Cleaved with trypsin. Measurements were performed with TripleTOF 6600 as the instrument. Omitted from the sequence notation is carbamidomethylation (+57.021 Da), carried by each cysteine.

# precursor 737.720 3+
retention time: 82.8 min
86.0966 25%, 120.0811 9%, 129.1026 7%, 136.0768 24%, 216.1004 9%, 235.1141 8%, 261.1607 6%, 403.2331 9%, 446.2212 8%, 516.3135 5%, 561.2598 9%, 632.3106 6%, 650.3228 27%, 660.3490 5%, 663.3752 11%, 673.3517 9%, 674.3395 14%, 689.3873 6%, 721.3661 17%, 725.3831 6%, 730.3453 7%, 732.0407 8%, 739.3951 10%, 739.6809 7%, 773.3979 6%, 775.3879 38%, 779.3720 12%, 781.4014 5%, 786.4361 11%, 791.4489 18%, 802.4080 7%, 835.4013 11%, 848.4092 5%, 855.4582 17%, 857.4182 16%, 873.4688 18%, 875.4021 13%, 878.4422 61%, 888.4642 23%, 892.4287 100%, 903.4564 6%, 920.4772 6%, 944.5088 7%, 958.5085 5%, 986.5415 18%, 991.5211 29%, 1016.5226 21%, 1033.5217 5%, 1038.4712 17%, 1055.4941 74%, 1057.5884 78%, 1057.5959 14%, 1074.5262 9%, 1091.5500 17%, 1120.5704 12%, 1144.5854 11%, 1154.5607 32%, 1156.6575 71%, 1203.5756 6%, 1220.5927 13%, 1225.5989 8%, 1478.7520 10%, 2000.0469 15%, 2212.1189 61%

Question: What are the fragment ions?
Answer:
650.3228: y5
721.3661: y6 +A
835.4013: y7 +N
892.4287: y8 +G
1055.4941: y9 +Y
1154.5607: y10 +V
1225.5989: y11 +A
673.3517: b7
786.4361: b8 +I
873.4688: b9 +S
986.5415: b10 +L
1057.5884: b11 +A
1156.6575: b12 +V
129.1026: y1-H2O
875.4021: y8-NH3
1038.4712: y9-NH3
1033.5217: y20-NH3^2+
855.4582: b9-H2O
732.0407: prec-NH3^3+
86.0966: imm. L/I
120.0811: imm. F
136.0768: imm. Y

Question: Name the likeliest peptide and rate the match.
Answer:
#1 KGDTLSAISLAVYGNANQFNK - 99%

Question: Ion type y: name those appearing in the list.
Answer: y5, y6, y7, y8, y9, y10 and y11.